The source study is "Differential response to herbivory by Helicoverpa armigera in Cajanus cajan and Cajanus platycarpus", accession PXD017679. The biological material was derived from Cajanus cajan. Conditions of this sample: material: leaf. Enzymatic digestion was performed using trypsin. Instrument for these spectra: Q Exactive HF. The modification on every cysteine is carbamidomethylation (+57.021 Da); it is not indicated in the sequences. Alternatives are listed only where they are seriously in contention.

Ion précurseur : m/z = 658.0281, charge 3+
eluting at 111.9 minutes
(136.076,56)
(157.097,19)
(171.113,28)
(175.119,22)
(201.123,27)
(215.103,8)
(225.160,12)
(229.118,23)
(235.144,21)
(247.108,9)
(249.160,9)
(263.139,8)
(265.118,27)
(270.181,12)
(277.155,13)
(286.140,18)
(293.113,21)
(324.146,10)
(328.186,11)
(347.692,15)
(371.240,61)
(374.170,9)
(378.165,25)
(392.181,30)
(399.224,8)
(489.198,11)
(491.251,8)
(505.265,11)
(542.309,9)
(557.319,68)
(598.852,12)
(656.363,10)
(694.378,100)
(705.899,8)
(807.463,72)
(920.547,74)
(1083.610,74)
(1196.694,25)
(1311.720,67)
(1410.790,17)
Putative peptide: LGVEYVDLYLIHWPVR
Match confidence: 99%
Chemical formula: C96H142N22O23
Intensity explained: 97%
Bonds covered: 13 of 15
Taxon: Cajanus cajan
Peaks accounted for:
136.076  Imm-Y
157.097  internal GV
171.113  b2
175.119  y1
201.123  internal VE-CO
215.103  internal VD
229.118  internal VE
235.144  internal YV-CO
249.160  internal LY-CO
263.139  internal YV
265.118  internal EY-CO
270.181  b3
277.155  internal LY
286.140  internal GVE
293.113  internal EY
324.146  internal HW
328.186  internal VDL
347.692  y5²⁺
371.240  y3
374.170  internal VEY-H2O
378.165  internal YVD
392.181  internal VEY
399.224  b4
491.251  internal VEYV
505.265  internal DLYL
542.309  y8²⁺
557.319  y4
598.852  y9²⁺
656.363  y10²⁺
694.378  y5
705.899  y11²⁺
807.463  y6
920.547  y7
1083.610  y8
1196.694  y9
1311.720  y10
1410.790  y11